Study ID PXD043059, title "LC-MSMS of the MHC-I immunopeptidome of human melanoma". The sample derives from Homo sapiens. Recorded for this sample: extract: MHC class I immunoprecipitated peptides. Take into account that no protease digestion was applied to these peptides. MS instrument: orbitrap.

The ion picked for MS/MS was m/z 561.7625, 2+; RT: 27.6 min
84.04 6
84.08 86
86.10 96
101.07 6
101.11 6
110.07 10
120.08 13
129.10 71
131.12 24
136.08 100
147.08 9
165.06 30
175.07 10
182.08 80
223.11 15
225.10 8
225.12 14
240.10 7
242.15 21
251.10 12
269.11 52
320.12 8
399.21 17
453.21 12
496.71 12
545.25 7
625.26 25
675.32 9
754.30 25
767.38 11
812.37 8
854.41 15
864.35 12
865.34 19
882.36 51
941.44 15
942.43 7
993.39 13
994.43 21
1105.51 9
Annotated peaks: 136.08 [imm Y]; 84.08 [imm K-NH3]; 182.08 [y1]; 269.11 [y2]; 994.43 [y8]; 854.41 [b7]; 941.44 [b8]; 251.10 [y2-H2O]; 767.38 [b6]; 84.04 [imm E-H2O]; 101.11 [a1]
Candidate: KMKSEYSSY, almost certain
Modified residues: none
Formula: C49H75N11O17S
Monoisotopic mass: 1121.5063 Da
Share of listed intensity explained: 42%
Species: Homo sapiens
Neutral mass: 1121.510 Da